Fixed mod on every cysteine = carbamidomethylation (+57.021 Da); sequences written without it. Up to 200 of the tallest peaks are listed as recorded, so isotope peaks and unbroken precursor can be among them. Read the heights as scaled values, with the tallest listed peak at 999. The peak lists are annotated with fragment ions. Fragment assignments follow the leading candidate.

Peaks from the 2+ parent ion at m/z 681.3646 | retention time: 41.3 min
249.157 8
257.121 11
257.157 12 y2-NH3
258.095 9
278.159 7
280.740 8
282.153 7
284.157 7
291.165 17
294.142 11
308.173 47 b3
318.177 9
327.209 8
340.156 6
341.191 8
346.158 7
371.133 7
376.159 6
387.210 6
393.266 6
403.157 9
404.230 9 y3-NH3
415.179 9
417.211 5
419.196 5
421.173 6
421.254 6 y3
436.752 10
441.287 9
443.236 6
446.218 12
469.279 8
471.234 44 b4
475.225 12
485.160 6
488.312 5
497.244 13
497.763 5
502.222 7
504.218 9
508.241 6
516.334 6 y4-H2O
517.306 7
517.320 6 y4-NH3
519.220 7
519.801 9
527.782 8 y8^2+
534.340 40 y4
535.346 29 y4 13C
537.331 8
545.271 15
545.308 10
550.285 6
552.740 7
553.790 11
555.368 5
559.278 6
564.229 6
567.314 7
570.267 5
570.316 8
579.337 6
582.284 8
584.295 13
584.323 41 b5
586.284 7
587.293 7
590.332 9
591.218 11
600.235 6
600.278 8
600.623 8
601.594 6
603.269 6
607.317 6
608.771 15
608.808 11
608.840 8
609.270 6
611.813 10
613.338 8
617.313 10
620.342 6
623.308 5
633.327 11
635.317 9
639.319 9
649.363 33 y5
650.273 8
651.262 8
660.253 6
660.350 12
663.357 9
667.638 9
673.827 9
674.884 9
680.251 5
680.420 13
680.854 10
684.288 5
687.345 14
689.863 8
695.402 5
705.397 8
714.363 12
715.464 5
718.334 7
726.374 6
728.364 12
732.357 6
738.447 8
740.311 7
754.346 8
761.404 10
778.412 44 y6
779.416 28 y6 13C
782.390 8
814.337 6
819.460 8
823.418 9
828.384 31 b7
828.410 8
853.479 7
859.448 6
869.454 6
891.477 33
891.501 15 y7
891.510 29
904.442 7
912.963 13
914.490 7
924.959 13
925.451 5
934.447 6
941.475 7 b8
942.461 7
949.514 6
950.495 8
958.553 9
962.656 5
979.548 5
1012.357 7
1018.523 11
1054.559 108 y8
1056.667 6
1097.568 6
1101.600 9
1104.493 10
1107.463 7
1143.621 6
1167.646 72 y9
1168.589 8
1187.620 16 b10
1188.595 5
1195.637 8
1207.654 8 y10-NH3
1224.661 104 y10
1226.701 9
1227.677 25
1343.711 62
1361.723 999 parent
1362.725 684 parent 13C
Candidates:
1. HGIYLEDLFVR	almost certain
Modifications: none | Chemical formula: C64H96N16O17 | Explained intensity: 66% | Bond coverage: 9 of 10 | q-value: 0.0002 | From protein: Acetyltransferase (CCNA_00407, A0A0H3C5T4) | Species: Caulobacter vibrioides | Neutral mass: 1360.715 Da

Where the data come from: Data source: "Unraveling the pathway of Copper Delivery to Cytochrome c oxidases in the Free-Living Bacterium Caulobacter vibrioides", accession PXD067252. Sample from Caulobacter vibrioides NA1000. Experimental condition: strain: NA1000; material: whole cells. Cleavage enzyme: trypsin. Mass spectrometer: timsTOF Pro.